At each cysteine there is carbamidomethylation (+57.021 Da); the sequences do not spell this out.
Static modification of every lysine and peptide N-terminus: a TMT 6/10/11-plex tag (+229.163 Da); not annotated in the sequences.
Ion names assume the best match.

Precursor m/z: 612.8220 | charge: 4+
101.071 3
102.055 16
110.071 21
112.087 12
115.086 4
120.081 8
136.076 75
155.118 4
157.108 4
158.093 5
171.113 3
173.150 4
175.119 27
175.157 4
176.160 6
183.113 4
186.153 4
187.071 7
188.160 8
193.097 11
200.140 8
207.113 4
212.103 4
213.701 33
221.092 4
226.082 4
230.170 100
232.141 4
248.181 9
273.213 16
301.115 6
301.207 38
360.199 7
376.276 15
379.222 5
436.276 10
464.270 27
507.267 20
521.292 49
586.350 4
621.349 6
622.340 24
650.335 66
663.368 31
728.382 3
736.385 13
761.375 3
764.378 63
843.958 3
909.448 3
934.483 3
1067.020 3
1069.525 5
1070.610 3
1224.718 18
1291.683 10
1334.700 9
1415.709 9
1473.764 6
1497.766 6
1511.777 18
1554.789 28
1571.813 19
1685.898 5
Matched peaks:
m/z 175.12: y1
m/z 232.14: y2
m/z 360.20: y3
m/z 507.27: y4
m/z 663.37: y5
m/z 379.22: y7+++
m/z 1571.81: y11
m/z 301.21: b1
m/z 464.27: b2
m/z 521.29: b3
m/z 650.34: b4
m/z 764.38: b5
m/z 934.48: b7
m/z 157.11: y1-H2O
m/z 158.09: y1-NH3
m/z 761.38: y6-NH3
m/z 1334.70: y9-NH3
m/z 1497.77: y10-NH3
m/z 1554.79: y11-NH3
m/z 273.21: a1
m/z 436.28: a2
m/z 622.34: a4
m/z 736.39: a5
m/z 171.11: int(IG)
m/z 187.07: int(GE)
m/z 193.10: int(YG-CO)
m/z 221.09: int(YG)
m/z 301.12: int(GEN)
m/z 101.07: imm Q
m/z 102.06: imm E
m/z 112.09: imm R-NH3
m/z 120.08: imm F
m/z 136.08: imm Y
m/z 230.17: whole tag
Ranking:
1. AYGENIGYSEKDRFQGR	confident, 99%
PTMs: only the fixed ones
Calculated mass: 2447.2599 Da
Precursor mass error: -0.4 ppm
Share of listed intensity explained: 76%
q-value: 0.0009
Organism: Homo sapiens
Observed mass: 2447.259 Da
Stretches of unproven order: Y8-E10, K11-D12

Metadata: Sample organism: Homo sapiens. Enzymatic digestion was performed using trypsin. These spectra were measured on Q Exactive HF-X. Fragment m/z values are singly charged equivalents where a charge could be assigned, and as recorded otherwise.